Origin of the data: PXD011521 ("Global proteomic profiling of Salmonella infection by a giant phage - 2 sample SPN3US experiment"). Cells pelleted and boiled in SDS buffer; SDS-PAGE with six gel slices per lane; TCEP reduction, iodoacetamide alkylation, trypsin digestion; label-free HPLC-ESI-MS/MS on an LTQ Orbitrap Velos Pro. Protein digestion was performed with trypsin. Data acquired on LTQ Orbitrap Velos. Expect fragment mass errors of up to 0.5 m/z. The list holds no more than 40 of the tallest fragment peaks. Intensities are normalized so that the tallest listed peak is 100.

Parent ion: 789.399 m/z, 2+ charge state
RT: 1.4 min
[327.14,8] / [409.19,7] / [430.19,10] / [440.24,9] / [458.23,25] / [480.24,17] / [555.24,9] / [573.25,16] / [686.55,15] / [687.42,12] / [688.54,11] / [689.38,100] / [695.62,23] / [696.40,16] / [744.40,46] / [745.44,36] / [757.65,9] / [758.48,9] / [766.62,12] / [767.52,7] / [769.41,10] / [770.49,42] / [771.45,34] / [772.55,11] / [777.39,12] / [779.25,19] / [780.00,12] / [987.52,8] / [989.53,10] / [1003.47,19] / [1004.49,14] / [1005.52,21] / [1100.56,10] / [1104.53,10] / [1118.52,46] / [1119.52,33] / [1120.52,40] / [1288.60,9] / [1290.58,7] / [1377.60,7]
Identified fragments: 409.19 -> y3 | 480.24 -> y4 | 1005.52 -> y9 | 1120.52 -> y10 | 1290.58 -> y12 | 458.23 -> b5 | 573.25 -> b6 | 689.38 -> y6-NH3 | 987.52 -> y9-H2O | 327.14 -> b4-H2O | 440.24 -> b5-H2O | 555.24 -> b6-H2O | 430.19 -> a5
Likeliest peptide: DATGIDP[+15.9949]VSLIAFDK (moderate)
Measured neutral mass: 1576.783 Da